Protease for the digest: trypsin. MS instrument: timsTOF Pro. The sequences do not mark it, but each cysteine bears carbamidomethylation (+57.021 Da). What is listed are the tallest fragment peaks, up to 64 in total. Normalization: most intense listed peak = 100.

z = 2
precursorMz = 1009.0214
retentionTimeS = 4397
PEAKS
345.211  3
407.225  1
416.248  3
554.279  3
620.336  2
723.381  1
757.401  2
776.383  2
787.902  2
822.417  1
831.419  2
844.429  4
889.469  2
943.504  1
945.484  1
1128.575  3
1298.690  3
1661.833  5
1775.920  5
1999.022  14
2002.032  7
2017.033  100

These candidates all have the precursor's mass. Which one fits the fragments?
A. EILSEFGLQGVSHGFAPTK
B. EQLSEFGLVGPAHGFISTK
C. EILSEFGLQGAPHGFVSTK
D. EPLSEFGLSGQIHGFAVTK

Option A, EILSEFGLQGVSHGFAPTK. How many b and y ions does each candidate match? 14 for A, 0 for B, 9 for C and 0 for D.

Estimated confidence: almost certain
Assigned peaks: 345.211 (y(3)); 416.248 (y(4)); 554.279 (b(5)-H2O); 620.336 (y(6)); 723.381 (y(14)++); 757.401 (y(7)); 776.383 (b(7)); 787.902 (y(15)++); 822.417 (y(16)-H2O++); 831.419 (y(16)++); 844.429 (y(8)); 889.469 (b(8)); 943.504 (y(9)); 1128.575 (y(11)); 1298.690 (y(13)); 1661.833 (y(16)); 2017.033 (precursor)